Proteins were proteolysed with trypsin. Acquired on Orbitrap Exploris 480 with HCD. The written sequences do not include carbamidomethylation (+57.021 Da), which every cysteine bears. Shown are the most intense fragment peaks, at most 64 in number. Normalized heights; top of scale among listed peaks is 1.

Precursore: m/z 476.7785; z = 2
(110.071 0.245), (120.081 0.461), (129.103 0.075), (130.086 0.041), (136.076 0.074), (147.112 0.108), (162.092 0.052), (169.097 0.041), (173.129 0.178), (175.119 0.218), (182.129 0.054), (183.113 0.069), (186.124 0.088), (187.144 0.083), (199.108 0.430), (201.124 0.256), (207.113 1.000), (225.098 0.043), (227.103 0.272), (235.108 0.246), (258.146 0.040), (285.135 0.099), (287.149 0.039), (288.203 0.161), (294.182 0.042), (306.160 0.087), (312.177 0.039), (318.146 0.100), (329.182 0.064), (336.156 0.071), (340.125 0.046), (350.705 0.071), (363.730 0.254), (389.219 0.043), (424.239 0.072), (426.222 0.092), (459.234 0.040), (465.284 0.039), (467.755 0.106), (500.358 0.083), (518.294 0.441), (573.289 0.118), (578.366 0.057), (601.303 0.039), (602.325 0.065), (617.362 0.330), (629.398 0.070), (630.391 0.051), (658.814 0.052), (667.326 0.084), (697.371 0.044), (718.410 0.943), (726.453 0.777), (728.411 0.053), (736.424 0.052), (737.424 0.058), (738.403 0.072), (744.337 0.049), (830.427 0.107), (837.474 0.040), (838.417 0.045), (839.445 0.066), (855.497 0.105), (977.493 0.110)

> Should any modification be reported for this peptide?
No, there is none to report.

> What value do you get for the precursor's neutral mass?
Using (m/z − 1.00728) × 2, the mass is 951.542 Da.

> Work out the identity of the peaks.
175.119 -> y1+ +R, 500.358 -> y4+ +LLV, 629.398 -> y5+ +E, 726.453 -> y6+ +P, 363.730 -> y6++, 855.497 -> y7+ +E, 227.103 -> b2+ +PE, 199.108 -> a2+

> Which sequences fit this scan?
  PEPELLVR (0.98)

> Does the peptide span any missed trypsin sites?
No, none.

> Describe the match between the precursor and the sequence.
Since the calculated m/z is 476.7767, the error works out to +3.7 ppm.

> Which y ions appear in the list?
y1, y4, y5, y6 and y7.